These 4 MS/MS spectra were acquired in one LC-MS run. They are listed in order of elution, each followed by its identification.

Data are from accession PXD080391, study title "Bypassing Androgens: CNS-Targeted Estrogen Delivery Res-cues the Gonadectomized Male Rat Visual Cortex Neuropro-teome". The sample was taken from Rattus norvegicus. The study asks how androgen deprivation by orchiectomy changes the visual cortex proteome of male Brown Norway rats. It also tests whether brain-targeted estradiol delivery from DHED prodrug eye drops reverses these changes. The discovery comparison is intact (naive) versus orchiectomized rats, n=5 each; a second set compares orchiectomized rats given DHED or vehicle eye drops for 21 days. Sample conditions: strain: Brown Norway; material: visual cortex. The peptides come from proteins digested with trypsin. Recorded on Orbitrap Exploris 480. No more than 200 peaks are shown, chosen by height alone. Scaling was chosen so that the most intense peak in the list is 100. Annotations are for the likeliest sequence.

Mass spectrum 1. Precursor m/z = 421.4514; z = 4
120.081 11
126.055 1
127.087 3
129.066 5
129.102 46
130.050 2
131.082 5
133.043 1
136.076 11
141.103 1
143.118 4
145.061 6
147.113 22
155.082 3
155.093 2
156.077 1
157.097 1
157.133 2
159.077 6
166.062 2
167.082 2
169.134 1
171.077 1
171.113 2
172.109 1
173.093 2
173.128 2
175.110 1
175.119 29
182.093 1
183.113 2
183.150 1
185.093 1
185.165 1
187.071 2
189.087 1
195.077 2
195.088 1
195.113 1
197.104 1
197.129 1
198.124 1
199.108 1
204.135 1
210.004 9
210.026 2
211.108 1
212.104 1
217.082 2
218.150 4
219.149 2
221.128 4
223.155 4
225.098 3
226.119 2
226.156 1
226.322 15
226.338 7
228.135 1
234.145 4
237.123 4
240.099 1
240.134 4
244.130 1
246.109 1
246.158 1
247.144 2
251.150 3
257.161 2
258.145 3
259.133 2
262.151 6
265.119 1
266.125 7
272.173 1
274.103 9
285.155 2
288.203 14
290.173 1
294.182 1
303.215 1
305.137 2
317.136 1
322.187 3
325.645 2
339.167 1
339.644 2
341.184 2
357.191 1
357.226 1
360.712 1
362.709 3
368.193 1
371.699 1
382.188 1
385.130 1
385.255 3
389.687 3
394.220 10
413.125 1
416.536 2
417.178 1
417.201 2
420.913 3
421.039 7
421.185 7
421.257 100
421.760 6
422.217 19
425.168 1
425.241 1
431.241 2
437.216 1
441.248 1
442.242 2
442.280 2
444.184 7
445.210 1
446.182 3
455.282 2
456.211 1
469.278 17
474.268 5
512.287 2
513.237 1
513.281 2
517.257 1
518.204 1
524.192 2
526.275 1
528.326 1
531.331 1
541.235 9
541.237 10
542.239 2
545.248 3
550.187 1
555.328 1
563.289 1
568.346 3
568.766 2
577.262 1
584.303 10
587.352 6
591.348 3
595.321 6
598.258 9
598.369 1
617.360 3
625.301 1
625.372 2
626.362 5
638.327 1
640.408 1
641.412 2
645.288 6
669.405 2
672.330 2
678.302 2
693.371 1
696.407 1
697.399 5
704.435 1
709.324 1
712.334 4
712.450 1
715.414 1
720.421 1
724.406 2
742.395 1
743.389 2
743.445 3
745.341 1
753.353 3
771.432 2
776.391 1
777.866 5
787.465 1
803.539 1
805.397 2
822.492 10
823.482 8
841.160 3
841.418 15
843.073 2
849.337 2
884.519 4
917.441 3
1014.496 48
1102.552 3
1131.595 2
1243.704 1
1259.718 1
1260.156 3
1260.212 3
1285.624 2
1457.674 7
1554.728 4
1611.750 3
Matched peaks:
- 175.119: y(1)
- 262.151: y(2)
- 577.262: y(5)
- 917.441: y(8)
- 1014.496: y(9)
- 1285.624: y(11)
- 1457.674: y(13)
- 1554.728: y(14)
- 777.866: y(14)(2+)
- 1611.750: y(15)
- 129.066: b(2)
- 226.119: b(3)
- 198.124: a(3)
- 212.104: int(GPG)
- 444.184: int(GDRD)
- 541.237: int(PGDRD)
- 542.239: int(PGDRD)+i
Top candidate: AGPGDRDPPSRGEESR
Estimated probability: 99%
Intensity explained: 17%

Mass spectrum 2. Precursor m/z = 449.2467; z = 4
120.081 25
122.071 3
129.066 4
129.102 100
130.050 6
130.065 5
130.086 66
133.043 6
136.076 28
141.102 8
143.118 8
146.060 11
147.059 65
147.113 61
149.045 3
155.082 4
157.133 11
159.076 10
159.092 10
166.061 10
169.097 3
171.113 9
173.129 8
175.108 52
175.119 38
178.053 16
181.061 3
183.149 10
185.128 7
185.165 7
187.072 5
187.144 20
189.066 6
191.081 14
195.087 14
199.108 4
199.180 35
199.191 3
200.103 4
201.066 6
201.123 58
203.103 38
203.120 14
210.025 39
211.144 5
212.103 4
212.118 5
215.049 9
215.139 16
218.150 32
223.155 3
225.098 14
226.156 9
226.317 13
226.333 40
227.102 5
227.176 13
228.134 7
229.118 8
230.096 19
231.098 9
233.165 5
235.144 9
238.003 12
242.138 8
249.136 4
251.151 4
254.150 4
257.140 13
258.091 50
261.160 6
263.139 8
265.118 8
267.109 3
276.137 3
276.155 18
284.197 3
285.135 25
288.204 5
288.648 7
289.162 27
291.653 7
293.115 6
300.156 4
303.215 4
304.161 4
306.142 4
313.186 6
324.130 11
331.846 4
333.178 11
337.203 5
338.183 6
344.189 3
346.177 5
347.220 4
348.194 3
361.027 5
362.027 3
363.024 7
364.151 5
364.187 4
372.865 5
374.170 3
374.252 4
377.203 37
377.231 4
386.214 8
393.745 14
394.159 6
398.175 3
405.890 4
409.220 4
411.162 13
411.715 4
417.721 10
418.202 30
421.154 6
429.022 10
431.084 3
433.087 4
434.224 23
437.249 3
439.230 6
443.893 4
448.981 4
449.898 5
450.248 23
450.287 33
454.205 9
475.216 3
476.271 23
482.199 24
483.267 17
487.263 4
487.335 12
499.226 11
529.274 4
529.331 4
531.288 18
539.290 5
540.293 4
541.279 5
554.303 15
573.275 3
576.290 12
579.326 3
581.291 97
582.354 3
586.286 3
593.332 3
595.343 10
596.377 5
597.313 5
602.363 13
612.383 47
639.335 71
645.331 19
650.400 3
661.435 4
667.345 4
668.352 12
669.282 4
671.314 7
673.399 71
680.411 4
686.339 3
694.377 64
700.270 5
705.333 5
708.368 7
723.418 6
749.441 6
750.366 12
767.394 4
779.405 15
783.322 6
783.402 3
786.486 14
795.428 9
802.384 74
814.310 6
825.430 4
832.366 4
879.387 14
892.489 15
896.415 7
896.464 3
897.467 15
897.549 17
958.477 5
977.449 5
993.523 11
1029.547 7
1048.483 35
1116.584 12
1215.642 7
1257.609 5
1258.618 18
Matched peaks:
- 175.119: y(1)
- 338.183: y(2)
- 439.230: y(3)
- 576.290: y(4)
- 288.648: y(4)(2+)
- 705.333: y(5)
- 802.384: y(6)
- 958.477: y(8)
- 723.418: b(7)
- 249.136: b(2)-NH3
- 347.220: b(3)-H2O
- 136.076: imm. Y
Top candidate: KHVLSGTLGVPEHTYR
Estimated probability: 90%
Intensity explained: 7% | From protein: Thy-1 membrane glycoprotein (Thy1, P01830) | Protein's organism: Rattus norvegicus
Probably co-isolated: MVSHLAEEFKR (3+, m/z 449.57): y(2) 303.215, y(4) 579.326, y(5) 708.368, y(6) 779.405, y(7) 892.489, y(8) 1029.547, y(9) 1116.584, y(10) 1215.642

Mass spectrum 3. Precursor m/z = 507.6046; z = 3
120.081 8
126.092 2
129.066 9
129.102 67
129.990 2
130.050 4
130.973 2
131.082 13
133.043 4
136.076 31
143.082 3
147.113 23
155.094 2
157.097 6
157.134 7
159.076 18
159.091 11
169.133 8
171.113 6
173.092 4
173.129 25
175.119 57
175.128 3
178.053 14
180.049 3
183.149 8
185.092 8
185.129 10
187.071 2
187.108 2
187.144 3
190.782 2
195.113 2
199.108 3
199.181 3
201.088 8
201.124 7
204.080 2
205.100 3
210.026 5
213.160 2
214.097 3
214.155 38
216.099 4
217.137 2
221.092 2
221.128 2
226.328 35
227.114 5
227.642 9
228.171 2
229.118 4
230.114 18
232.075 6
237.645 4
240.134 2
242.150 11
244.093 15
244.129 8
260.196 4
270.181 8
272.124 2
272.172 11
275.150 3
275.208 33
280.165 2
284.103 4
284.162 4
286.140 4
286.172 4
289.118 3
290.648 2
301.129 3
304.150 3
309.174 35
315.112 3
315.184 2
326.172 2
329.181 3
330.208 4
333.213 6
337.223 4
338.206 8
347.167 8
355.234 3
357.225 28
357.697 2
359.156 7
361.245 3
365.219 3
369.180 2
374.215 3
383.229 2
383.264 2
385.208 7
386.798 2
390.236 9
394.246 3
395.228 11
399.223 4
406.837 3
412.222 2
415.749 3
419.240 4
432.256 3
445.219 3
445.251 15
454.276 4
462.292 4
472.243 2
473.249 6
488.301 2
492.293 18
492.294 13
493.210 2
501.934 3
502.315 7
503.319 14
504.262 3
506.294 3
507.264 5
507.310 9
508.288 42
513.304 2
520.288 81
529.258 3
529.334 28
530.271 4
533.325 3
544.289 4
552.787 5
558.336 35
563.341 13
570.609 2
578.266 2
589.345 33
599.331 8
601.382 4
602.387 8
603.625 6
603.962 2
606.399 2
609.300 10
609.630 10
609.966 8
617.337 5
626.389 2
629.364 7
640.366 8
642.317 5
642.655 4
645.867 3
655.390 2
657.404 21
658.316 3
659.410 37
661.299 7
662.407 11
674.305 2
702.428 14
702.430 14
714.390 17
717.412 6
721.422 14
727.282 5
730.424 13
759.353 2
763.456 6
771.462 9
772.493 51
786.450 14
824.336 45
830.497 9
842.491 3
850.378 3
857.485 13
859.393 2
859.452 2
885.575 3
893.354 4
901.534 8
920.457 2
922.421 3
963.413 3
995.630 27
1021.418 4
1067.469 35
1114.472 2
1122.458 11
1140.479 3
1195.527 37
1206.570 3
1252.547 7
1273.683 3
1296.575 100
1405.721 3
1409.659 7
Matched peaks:
- 147.113: y(1)
- 260.196: y(2)
- 361.245: y(3)
- 462.292: y(4)
- 563.341: y(5)
- 662.407: y(6)
- 763.456: y(7)
- 232.075: b(2)
- 661.299: b(6)
- 859.393: b(8)
- 129.102: y(1)-H2O
- 842.491: y(8)-H2O
- 204.080: a(2)
- 501.934: p-NH3(3+)
- 133.043: imm. C(cam)
Top candidate: AC(cam)KVDSPTVTTTLK
Estimated probability: 90%
Intensity explained: 8%
Probably co-isolated: TVRYPITQSRPGC(cam)YGDR (4+, m/z 507.25): y(1) 175.119, b(2) 201.124, y(3) 347.167, b(3) 357.225, b(4) 520.288, b(5) 617.337, y(6) 727.282, b(6) 730.424, y(7) 824.336, y(9) 1067.469, y(10) 1195.527, y(11) 1296.575, y(12) 1409.659

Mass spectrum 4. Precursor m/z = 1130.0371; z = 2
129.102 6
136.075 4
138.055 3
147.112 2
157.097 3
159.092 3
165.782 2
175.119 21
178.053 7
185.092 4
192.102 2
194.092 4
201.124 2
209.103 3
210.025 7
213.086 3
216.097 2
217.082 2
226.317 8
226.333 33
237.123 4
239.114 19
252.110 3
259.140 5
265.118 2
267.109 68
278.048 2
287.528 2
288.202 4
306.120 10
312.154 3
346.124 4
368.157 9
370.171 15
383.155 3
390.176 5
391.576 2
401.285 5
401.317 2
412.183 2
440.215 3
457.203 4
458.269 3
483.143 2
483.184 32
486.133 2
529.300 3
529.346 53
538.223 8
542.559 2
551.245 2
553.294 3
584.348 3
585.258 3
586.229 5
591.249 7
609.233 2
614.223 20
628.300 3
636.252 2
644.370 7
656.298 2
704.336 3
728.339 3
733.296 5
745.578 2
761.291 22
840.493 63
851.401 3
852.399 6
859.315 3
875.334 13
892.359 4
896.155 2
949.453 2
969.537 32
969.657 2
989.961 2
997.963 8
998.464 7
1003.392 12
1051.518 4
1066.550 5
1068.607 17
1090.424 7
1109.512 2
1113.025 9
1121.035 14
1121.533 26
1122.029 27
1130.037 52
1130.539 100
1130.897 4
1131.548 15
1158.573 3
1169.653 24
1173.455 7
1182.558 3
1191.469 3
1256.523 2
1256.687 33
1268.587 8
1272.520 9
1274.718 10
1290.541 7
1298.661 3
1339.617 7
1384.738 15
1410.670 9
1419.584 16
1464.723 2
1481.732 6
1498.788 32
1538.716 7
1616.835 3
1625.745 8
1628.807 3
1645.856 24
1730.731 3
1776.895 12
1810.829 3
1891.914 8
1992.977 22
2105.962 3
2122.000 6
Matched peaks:
- 175.119: y(1)
- 288.202: y(2)
- 401.285: y(3)
- 529.346: y(4)
- 644.370: y(5)
- 840.493: y(7)
- 969.537: y(8)
- 1068.607: y(9)
- 1169.653: y(10)
- 1256.687: y(11)
- 1384.738: y(12)
- 1498.788: y(13)
- 1645.856: y(14)
- 1776.895: y(15)
- 1891.914: y(16)
- 1992.977: y(17)
- 2122.000: y(18)
- 267.109: b(2)
- 368.157: b(3)
- 483.184: b(4)
- 614.223: b(5)
- 761.291: b(6)
- 875.334: b(7)
- 1003.392: b(8)
- 1090.424: b(9)
- 1191.469: b(10)
- 1290.541: b(11)
- 1419.584: b(12)
- 1730.731: b(15)
- 1173.455: b(10)-H2O
- 1272.520: b(11)-H2O
- 239.114: a(2)
- 586.229: a(5)
- 733.296: a(6)
- 1121.035: p-H2O(2+)
- 1121.533: p-NH3(2+)
- 1130.037: p(2+)
- 201.124: int(TV)
- 216.097: int(QS)
- 217.082: int(TD)
- 312.154: int(PVD)
- 346.124: int(ETD)
- 390.176: int(FNQ)
- 440.215: int(PVDQ)
- 553.294: int(PVDQL)
- 1122.029: p-NH3(2+)+i
- 1130.539: p(2+)+i
Top candidate: HETDMFNQSTVEPVDQLLR
Estimated probability: 99%
Intensity explained: 71% | From protein: Growth arrest-specific protein 7 (Gas7, O55148) | Protein's organism: Rattus norvegicus